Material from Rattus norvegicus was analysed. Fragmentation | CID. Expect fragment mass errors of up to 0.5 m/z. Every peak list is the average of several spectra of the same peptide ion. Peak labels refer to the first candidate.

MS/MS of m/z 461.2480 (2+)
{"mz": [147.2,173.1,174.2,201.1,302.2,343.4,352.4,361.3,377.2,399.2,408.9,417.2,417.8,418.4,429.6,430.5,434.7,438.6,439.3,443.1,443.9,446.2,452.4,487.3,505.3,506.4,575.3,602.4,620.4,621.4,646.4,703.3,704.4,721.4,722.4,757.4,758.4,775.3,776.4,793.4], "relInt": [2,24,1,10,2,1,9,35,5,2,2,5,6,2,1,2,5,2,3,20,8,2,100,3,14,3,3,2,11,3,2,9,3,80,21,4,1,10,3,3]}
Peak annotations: y1 +K (147.2), y3 +TE (377.2), y4 +K (505.3), y5 +D (620.4), y6 +T (721.4), y6(2+) (361.3), y7(2+) +L (417.8), b2 +SL (201.1), b3 +T (302.2), b4 +D (417.2), b6 +KT (646.4), b7 +E (775.3), y4-H2O (487.3), y6-H2O (703.3), y6-H2O(2+) (352.4), b4-H2O (399.2), b7-H2O (757.4), a2 (173.1), p-H2O(2+) (452.4), y4 M+1 (506.4), y5 M+1 (621.4), y6 M+1 (722.4), b7 M+1 (776.4)
First choice: SLTDKTEK, probability 99%
Mods: none
Elemental formula: C38H68N10O16
Calculated mass: 920.4815 Da
Share of listed intensity explained: 85%
Organism: Rattus norvegicus
Stretches of unproven order: none